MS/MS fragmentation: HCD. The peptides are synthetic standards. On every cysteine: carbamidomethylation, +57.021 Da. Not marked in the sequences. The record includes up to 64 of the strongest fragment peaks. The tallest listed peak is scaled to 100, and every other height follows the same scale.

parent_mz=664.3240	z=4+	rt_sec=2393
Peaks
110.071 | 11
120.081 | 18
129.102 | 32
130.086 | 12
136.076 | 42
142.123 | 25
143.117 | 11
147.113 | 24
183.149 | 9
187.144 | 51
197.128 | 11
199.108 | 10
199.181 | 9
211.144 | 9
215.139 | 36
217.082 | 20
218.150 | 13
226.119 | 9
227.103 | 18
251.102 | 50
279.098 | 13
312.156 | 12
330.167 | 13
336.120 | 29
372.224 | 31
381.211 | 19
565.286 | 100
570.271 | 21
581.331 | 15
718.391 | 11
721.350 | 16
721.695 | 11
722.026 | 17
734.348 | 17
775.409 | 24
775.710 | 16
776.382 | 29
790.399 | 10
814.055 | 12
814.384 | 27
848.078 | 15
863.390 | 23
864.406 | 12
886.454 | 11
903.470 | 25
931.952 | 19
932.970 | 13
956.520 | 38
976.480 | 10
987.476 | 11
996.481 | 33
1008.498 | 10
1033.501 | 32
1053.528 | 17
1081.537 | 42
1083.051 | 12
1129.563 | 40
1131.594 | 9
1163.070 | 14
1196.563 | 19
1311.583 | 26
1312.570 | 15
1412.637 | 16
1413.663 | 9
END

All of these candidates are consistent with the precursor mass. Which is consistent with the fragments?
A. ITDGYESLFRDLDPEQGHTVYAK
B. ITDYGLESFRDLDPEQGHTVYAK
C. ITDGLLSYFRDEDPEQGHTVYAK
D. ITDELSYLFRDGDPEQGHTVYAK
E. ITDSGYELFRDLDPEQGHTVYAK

B
Match counts for b and y ions: 14 for A, 18 for B, 14 for C, 14 for D and 14 for E.

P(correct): 0.99
Assignments: H immonium = 110.07; F immonium = 120.08; y1-H2O = 129.10; y1-NH3 = 130.09; Y immonium = 136.08; y1 = 147.11; a2 = 187.14; b2-H2O = 197.13; internal PE-CO = 199.11; b2 = 215.14; internal TD = 217.08; y2 = 218.15; internal PE = 227.10; internal DY-CO = 251.10; internal DY = 279.10; b3-H2O = 312.16; b3 = 330.17; internal DYG = 336.12; y3 = 381.21; y10²⁺ = 565.29; y5 = 581.33; y6 = 718.39; y19³⁺ = 721.35; y7 = 775.41; y20³⁺ = 775.71; y21³⁺ = 814.06; y21³⁺ isotope = 814.38; y8-NH3 = 886.45; y8 = 903.47; y16²⁺ = 931.95; y17-H2O²⁺ = 987.48; y17²⁺ = 996.48; y19²⁺ = 1081.54; y10 = 1129.56; y20²⁺ = 1163.07